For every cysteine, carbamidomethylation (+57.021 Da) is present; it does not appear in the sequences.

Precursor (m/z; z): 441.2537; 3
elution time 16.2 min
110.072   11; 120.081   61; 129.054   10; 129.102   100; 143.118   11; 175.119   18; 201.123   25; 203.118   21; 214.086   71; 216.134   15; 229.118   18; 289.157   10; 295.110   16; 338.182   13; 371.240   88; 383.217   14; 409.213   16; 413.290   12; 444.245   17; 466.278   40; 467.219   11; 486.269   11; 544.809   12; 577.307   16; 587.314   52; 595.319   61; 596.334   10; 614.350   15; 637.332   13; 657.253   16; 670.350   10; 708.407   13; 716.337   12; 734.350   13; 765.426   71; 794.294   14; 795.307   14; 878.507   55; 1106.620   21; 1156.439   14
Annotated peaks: y1-H2O at 129.102 | y6 at 765.426 | y4 at 595.319 | y7 at 878.507 | y3 at 466.278 | y9 at 1106.620 | b4 at 444.245 | y4-H2O at 577.307 | b6 at 614.350 | b2 at 216.134 | y6^2+ at 383.217 | y5 at 708.407 | y9-H2O^2+ at 544.809 | y4-H2O^2+ at 289.157 | b6-H2O at 596.334
Sequence: SKEVLGLEYRK, probability 99%
Matched intensity: 45%
Backbone bonds with an ion: 6 of 10
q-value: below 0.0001
From protein: NAD-dependent epimerase/dehydratase domain-containing protein (SMACR_07303, A0A8S8ZPY3)
Location: 345-355
Organism: Sordaria macrospora

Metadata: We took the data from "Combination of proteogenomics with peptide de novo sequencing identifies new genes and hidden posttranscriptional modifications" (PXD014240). The specimen is from Sordaria macrospora. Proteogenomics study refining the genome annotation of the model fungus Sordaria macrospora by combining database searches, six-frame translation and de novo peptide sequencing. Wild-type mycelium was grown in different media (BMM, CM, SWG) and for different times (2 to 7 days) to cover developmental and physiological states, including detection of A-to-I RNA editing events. Experimental condition: strain: R19027 (wild type); genotype: wild type; genome: PRJNA391581; material: mycelium; time: 7 days; medium: BMM liquid medium; method: trypsin digestion, pH 8. The sample was digested using trypsin.